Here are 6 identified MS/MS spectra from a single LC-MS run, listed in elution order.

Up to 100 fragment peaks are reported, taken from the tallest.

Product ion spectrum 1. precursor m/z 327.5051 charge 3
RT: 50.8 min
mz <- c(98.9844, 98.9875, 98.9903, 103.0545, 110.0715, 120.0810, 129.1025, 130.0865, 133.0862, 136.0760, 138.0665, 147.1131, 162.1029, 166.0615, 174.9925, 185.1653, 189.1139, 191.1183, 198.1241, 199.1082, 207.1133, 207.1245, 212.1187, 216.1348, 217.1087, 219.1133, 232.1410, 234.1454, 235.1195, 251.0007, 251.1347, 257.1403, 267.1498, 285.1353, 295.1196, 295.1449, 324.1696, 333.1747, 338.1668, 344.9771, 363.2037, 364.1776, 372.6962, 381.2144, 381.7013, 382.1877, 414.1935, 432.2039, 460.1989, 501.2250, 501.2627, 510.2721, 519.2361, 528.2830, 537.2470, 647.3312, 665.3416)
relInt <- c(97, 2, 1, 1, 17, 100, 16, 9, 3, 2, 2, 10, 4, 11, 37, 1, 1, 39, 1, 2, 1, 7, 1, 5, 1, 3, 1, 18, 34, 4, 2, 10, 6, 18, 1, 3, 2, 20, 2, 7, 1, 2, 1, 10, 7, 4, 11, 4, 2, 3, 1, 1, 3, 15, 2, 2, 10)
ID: AFPHFFSK
Confidence in the match: near certain, 99%
Molecular formula: C50H65N11O10; Share of listed intensity explained: 64%; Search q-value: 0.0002; Protein match: Cytochrome b-c1 complex subunit 8 (LOC100763175, A0A3L7GN27); Position in protein: 26-33; Organism: Cricetulus griseus
Fragment assignments:
147.1131,y1
234.1454,y2
381.2144,y3
528.2830,y4
665.3416,y5
333.1747,y5(2+)
381.7013,y6(2+)
219.1133,b2
129.1025,y1-H2O
130.0865,y1-NH3
216.1348,y2-H2O
363.2037,y3-H2O
510.2721,y4-H2O
647.3312,y5-H2O
324.1696,y5-H2O(2+)
372.6962,y6-H2O(2+)
191.1183,a2
207.1245,int PH-CO
235.1195,int PH
257.1403,int HF-CO
267.1498,int FF-CO
285.1353,int HF
295.1449,int FF
382.1877,int FPH
432.2039,int HFF
519.2361,int HFFS
110.0715,immonium H
120.0810,immonium F

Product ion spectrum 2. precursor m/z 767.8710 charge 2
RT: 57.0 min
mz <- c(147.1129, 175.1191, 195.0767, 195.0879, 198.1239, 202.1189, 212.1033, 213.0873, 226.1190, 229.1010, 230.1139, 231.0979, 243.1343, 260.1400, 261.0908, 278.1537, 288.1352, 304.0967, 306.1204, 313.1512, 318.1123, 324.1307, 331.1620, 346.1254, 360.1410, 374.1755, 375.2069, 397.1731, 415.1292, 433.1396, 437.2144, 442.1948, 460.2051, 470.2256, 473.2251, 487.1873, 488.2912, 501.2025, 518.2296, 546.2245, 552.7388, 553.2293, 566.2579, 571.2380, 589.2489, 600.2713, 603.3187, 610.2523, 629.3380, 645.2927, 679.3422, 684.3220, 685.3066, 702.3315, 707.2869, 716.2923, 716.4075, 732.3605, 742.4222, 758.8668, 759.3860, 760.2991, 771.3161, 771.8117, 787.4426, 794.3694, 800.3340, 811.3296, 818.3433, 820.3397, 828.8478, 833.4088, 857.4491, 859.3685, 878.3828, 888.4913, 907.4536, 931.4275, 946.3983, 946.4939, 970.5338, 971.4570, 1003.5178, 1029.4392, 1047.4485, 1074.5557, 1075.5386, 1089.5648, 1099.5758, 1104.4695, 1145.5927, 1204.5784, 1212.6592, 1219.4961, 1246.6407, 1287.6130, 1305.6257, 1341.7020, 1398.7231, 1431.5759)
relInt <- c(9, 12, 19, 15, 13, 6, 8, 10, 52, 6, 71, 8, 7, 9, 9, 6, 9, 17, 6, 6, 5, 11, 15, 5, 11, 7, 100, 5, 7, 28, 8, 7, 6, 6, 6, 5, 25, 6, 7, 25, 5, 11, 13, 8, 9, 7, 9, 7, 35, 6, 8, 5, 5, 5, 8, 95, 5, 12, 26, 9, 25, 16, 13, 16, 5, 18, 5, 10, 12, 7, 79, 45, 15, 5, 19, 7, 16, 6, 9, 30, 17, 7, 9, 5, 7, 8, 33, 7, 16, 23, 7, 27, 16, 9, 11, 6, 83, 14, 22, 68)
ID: TQTEEITEDIPMK
Confidence in the match: near certain, 99%
Molecular formula: C64H107N15O26S; Share of listed intensity explained: 36%; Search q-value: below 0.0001; Protein match: Isoleucine--tRNA ligase, cytoplasmic (Iars1, G3HP24); Position in protein: 1232-1244; Organism: Cricetulus griseus
Fragment assignments:
147.1129,y1
278.1537,y2
375.2069,y3
488.2912,y4
603.3187,y5
732.3605,y6
833.4088,y7
946.4939,y8
1075.5386,y9
1204.5784,y10
1305.6257,y11
230.1139,b2
331.1620,b3
460.2051,b4
589.2489,b5
702.3315,b6
1047.4485,b9
1287.6130,y11-H2O
212.1033,b2-H2O
213.0873,b2-NH3
313.1512,b3-H2O
442.1948,b4-H2O
571.2380,b5-H2O
684.3220,b6-H2O
685.3066,b6-NH3
1029.4392,b9-H2O
202.1189,a2
758.8668,parent-H2O(2+)
346.1254,int TED
360.1410,int TEE
473.2251,int TEEI
Probably co-isolated: HGELELDIPGAQTR (2+), giving y1 175.1191, b2 195.0879, b3 324.1307, b4 437.2144, b5 566.2579, y6 629.3380, b6 679.3422, y7 742.4222, b7 794.3694, y8 857.4491, b8 907.4536, y9 970.5338, y10 1099.5758, y11 1212.6592, y12 1341.7020, y13 1398.7231

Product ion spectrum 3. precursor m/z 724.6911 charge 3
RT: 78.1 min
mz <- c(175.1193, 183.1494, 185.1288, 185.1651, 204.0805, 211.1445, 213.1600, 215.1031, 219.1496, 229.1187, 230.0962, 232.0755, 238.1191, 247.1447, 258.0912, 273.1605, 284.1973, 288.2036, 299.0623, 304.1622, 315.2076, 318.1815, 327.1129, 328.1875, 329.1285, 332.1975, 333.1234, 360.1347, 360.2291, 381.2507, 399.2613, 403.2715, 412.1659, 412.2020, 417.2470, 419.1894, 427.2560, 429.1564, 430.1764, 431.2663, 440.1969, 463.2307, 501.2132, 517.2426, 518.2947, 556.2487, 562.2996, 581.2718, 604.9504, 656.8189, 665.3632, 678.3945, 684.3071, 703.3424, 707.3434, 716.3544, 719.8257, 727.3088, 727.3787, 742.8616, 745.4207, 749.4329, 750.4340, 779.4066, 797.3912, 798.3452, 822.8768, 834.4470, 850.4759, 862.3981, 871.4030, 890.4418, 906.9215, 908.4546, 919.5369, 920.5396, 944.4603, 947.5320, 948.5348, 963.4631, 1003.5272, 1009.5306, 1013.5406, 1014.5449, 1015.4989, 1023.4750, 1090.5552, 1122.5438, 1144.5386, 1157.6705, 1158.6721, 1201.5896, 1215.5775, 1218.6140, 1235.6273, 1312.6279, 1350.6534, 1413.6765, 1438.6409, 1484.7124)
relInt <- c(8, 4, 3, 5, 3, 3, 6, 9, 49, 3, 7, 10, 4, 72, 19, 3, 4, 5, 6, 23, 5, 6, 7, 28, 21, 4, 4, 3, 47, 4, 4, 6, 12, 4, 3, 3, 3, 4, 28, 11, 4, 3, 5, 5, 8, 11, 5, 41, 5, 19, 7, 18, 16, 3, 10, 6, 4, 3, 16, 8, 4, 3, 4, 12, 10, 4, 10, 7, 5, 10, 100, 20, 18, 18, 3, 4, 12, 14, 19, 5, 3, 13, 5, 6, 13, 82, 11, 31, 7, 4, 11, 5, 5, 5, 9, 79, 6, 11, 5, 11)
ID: FVLAPC[+57.0215]ATPAEAFIQHDER
Confidence in the match: near certain, 99%
Molecular formula: C97H146N26O29S; Share of listed intensity explained: 56%; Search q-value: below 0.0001; Protein match: Protein arginine methyltransferase NDUFAF7 (Ndufaf7, A0A9J7GFV5); Position in protein: 269-287; Organism: Cricetulus griseus
Fragment assignments:
175.1193,y1
304.1622,y2
419.1894,y3
556.2487,y4
684.3071,y5
797.3912,y6
944.4603,y7
1015.4989,y8
1144.5386,y9
1215.5775,y10
1312.6279,y11
656.8189,y11(2+)
1413.6765,y12
707.3434,y12(2+)
1484.7124,y13
742.8616,y13(2+)
822.8768,y14(2+)
871.4030,y15(2+)
906.9215,y16(2+)
604.9504,y16(3+)
963.4631,y17(2+)
247.1447,b2
360.2291,b3
431.2663,b4
862.3981,y15-H2O(2+)
219.1496,a2
403.2715,a4
185.1288,int LA
185.1651,int VL-CO
204.0805,int C[+57.0215]A-CO
213.1600,int VL
230.0962,int PC[+57.0215]-CO
232.0755,int C[+57.0215]A
258.0912,int PC[+57.0215]
284.1973,int VLA
329.1285,int APC[+57.0215]
332.1975,int AFI
333.1234,int C[+57.0215]AT
381.2507,int VLAP
430.1764,int PC[+57.0215]AT
Probably co-isolated: VDLVDENFTELR (2+), giving b2 215.1031, y2 288.2036, b3 328.1875, y3 417.2470, b4 427.2560, y4 518.2947, y5 665.3632, y6 779.4066, y7 908.4546, y8 1023.4750, y9 1122.5438, y10 1235.6273, y11 1350.6534

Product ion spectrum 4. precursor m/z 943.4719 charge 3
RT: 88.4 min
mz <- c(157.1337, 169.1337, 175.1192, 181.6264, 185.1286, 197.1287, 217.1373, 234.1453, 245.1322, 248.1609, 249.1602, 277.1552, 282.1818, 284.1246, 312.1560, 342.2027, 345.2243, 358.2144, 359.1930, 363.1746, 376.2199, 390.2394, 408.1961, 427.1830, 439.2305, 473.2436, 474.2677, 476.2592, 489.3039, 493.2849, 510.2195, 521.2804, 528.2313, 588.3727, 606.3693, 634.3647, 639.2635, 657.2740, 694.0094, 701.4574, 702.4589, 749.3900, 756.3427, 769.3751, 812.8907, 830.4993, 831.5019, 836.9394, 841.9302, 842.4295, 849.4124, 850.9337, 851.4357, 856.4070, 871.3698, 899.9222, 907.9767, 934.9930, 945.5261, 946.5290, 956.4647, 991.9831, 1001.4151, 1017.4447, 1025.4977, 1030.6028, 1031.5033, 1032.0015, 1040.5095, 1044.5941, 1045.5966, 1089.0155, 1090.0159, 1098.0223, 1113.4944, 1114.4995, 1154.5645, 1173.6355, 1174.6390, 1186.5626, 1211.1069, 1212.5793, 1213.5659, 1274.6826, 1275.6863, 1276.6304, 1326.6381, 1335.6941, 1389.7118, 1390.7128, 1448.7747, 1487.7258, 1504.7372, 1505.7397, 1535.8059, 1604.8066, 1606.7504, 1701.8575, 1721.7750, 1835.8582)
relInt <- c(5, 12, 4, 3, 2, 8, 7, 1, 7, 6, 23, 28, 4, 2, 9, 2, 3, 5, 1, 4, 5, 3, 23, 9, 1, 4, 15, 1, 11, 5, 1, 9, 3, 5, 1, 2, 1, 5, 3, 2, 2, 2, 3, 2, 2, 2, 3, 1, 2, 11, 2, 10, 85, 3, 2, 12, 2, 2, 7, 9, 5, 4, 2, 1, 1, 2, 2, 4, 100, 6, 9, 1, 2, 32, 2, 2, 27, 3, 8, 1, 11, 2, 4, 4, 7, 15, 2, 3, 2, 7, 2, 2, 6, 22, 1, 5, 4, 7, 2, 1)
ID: YIMILDPAISSSGPAGSYRPYDEGLR
Confidence in the match: near certain, 99%
Molecular formula: C126H194N32O40S; Share of listed intensity explained: 50%; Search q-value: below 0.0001
Fragment assignments:
175.1192,y1
345.2243,y3
474.2677,y4
849.4124,y7
769.3751,y14(2+)
812.8907,y15(2+)
856.4070,y16(2+)
899.9222,y17(2+)
956.4647,y18(2+)
991.9831,y19(2+)
1040.5095,y20(2+)
1098.0223,y21(2+)
1154.5645,y22(2+)
1211.1069,y23(2+)
1276.6304,y24(2+)
277.1552,b2
408.1961,b3
521.2804,b4
634.3647,b5
749.3900,b6
1606.7504,y15-H2O
1031.5033,y20-H2O(2+)
1032.0015,y20-NH3(2+)
1089.0155,y21-H2O(2+)
249.1602,a2
493.2849,a4
606.3693,a5
217.1373,int IM-CO
245.1322,int IM
284.1246,int DPA
342.2027,int ILD
358.2144,int IMI
359.1930,int AISS
473.2436,int MILD
Probably co-isolated: ALPVDDTEVDELVLQTK (2+), giving b2 185.1286, y2 248.1609, b3 282.1818, y3 376.2199, y4 489.3039, y5 588.3727, y6 701.4574, y7 830.4993, y8 945.5261, y9 1044.5941, y10 1173.6355, y11 1274.6826, y12 1389.7118, y13 1504.7372

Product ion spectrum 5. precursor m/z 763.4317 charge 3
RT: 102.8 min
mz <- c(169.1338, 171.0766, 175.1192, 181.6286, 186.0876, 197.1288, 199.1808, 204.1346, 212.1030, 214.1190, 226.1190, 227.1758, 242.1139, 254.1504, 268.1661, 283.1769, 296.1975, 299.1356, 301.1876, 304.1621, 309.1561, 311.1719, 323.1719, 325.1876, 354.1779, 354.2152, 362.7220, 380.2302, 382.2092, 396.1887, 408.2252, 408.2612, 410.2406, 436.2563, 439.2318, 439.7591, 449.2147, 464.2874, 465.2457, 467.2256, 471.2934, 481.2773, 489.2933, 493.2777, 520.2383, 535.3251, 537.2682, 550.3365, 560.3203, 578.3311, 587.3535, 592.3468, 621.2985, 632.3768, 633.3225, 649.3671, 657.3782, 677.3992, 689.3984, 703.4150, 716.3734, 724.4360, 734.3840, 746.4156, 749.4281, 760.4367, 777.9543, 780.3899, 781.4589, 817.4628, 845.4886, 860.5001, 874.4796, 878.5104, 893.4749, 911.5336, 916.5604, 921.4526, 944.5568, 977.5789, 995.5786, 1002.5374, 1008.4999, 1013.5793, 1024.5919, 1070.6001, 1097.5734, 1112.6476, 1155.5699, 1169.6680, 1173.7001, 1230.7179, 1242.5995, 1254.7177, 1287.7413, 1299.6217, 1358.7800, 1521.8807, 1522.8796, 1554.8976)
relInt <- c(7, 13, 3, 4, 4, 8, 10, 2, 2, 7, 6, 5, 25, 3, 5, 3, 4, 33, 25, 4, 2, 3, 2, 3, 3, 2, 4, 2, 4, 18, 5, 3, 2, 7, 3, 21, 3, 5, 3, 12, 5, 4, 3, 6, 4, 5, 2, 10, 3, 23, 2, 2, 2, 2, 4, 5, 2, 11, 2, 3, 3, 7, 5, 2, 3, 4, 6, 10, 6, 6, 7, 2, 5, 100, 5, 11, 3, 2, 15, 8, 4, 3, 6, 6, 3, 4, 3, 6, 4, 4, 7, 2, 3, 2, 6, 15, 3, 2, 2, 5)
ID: [+42.0106]-AGAGPAPGLPVAGGPVVPGPGVGLPGK
Confidence in the match: near certain, 99%
Molecular formula: C105H170N28O29; Share of listed intensity explained: 64%; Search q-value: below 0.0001
Fragment assignments:
204.1346,y2
301.1876,y3
471.2934,y5
724.4360,y8
362.7220,y8(2+)
781.4589,y9
878.5104,y10
439.7591,y10(2+)
977.5789,y11
489.2933,y11(2+)
1173.7001,y13
587.3535,y13(2+)
1230.7179,y14
1287.7413,y15
1358.7800,y16
1554.8976,y18
777.9543,y18(2+)
911.5336,y21(2+)
995.5786,y23(2+)
171.0766,b2
242.1139,b3
299.1356,b4
396.1887,b5
467.2256,b6
621.2985,b8
734.3840,b9
283.1769,y3-H2O
449.2147,b6-H2O
716.3734,b9-H2O
1097.5734,b14-H2O
214.1190,a3
439.2318,a6
169.1338,int PV-CO
186.0876,int GAG
197.1288,int PV
212.1030,int GGP
226.1190,int AGP
254.1504,int GPV
268.1661,int PGL
296.1975,int PVV
309.1561,int PGPG
311.1719,int GGPV
323.1719,int GPAP
325.1876,int PVAG
382.2092,int PVAGG
408.2252,int PGPGV
436.2563,int PAPGL
464.2874,int PGLPV
465.2457,int PGPGVG
535.3251,int PGLPVA
Probably co-isolated: LLGSFDIFITDER (2+), giving y1 175.1192, b2 227.1758, y2 304.1621, y4 520.2383, b6 633.3225, y6 780.3899, b8 893.4749, y8 1008.4999, y9 1155.5699, y10 1242.5995, y11 1299.6217

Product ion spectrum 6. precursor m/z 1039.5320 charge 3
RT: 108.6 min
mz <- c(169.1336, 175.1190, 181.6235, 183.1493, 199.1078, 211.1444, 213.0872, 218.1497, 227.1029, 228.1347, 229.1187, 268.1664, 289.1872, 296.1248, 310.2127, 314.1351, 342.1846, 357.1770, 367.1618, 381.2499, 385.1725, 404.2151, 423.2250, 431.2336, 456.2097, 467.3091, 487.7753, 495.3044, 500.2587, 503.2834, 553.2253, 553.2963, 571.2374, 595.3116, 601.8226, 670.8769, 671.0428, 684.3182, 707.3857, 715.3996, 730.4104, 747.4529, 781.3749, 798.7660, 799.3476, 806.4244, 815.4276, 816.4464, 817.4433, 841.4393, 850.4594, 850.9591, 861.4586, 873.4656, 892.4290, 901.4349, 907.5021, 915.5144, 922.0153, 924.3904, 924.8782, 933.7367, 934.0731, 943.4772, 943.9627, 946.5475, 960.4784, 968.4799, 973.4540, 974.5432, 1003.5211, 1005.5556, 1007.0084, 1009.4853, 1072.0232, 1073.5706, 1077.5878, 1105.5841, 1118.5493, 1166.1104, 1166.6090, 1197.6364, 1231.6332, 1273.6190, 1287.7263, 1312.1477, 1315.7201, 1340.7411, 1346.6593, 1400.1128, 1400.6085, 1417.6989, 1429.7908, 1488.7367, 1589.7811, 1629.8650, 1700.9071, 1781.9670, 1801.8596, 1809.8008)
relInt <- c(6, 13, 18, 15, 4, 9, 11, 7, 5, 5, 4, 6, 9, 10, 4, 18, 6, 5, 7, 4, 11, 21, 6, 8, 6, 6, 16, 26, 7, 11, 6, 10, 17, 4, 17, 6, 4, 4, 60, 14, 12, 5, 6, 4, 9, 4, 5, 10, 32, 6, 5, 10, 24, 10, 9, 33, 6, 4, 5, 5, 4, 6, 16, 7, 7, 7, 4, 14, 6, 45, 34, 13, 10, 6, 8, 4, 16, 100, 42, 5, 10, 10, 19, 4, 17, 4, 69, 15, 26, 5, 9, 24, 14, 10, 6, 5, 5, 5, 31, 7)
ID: RQPIPDPGLMPLPDTAADLDWSNLVDAAK
Confidence in the match: near certain, 99%
Molecular formula: C138H218N36O44S; Share of listed intensity explained: 71%; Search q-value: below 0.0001; Protein match: Signal-induced proliferation-associated 1-like protein 1 (Sipa1l1, G3HTN5); Position in protein: 1638-1666; Organism: Cricetulus griseus
Fragment assignments:
218.1497,y2
289.1872,y3
404.2151,y4
503.2834,y5
730.4104,y7
817.4433,y8
1003.5211,y9
1118.5493,y10
1231.6332,y11
1346.6593,y12
1417.6989,y13
1488.7367,y14
1589.7811,y15
1801.8596,y17
901.4349,y17(2+)
1072.0232,y20(2+)
495.3044,b4
707.3857,b6
861.4586,b8
431.2336,b8(2+)
974.5432,b9
487.7753,b9(2+)
1105.5841,b10
553.2963,b10(2+)
601.8226,b11(2+)
1315.7201,b12
943.4772,b18(2+)
892.4290,y17-H2O(2+)
841.4393,b16-H2O(2+)
467.3091,a4
946.5475,a9
1077.5878,a10
1287.7263,a12
183.1493,int PI-CO
211.1444,int PI
213.0872,int PD
228.1347,int NL
229.1187,int DL
268.1664,int PGL
296.1248,int PDT-H2O
314.1351,int PDT
342.1846,int LMP
357.1770,int VDAA
367.1618,int PDPG
385.1725,int PDTA
423.2250,int PIPD
456.2097,int PDTAA
571.2374,int PDTAAD
595.3116,int PLPDTA

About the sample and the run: Organism: Cricetulus griseus. A non-antibody-producing CHO-K1GS cell line was grown in shake flasks to compare the proteome of exponential and stationary growth phases. Cells were harvested at 96 h (exponential, n = 4 flasks) and at 168 h (stationary, n = 4 flasks) after seeding. The sample: strain: CHO-K1GS (non-antibody producing); material: cell pellet; medium: CD FortiCHO with 4 mM L-glutamine; treatment: cycloheximide before harvest; dose: 100 µg/ml for 5 min; time: 96 h (exponential phase). The peptides result from digestion with trypsin. Instrument: Orbitrap Eclipse, HCD.